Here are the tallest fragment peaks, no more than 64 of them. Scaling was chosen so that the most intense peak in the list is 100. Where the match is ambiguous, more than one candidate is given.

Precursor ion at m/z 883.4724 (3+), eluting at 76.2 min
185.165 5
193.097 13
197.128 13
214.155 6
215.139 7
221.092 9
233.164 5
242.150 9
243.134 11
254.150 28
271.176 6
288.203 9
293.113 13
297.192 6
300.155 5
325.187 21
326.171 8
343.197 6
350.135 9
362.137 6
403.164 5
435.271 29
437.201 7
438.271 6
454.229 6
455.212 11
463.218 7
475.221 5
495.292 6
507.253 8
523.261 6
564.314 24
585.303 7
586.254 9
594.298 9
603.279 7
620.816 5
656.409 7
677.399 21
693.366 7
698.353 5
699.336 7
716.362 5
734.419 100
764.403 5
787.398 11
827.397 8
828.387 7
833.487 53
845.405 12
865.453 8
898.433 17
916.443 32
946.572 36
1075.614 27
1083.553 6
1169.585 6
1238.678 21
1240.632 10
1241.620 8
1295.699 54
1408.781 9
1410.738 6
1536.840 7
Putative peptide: QLTEMLEAPVGALGYELVGLEFIR, probability 99%
Chemical formula: C121H194N28O36S | Calculated mass: 2647.3931 Da | Error: +0.8 ppm | From protein: Ribosome maturation factor RimP (rimP, B6ENE0) | Protein positions: 7-30 | Measured neutral mass: 2647.395 Da
Ion assignments: int GY-28 (193.097); int PV (197.128); a2 (214.155); int LT (215.139); int GY (221.092); b2 (242.150); int LE (243.134); int PVG (254.150); y2-17 (271.176); y2 (288.203); int YE (293.113); int GLE (300.155); b3-18 (325.187); b3-17 (326.171); b3 (343.197); int GYE (350.135); int TEM (362.137); y3 (435.271); int PVGAL (438.271); b4-18 (454.229); b4-17 (455.212); int LGYE (463.218); int LTEM (475.221); int PVGALG (495.292); y4 (564.314); b5-17 (586.254); b5 (603.279); y5 (677.399); b6-18 (698.353); b6-17 (699.336); b6 (716.362); y6 (734.419); b7-18 (827.397); b7-17 (828.387); y7 (833.487); b7 (845.405); b8-18 (898.433); b8 (916.443); y8 (946.572); y9 (1075.614); b11 (1169.585); y10 (1238.678); b12 (1240.632); y11 (1295.699); y12 (1408.781); b14 (1410.738); y14 (1536.840)

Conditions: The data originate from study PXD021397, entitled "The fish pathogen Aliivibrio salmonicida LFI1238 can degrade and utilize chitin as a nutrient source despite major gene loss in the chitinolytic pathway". In terms of species, the sample is from Aliivibrio salmonicida LFI1238. The sample: strain: LFI1238; medium: minimal medium with 1% beta-chitin as sole carbon source; time: mid-exponential phase. Digestion: trypsin. Acquired on Q Exactive with HCD.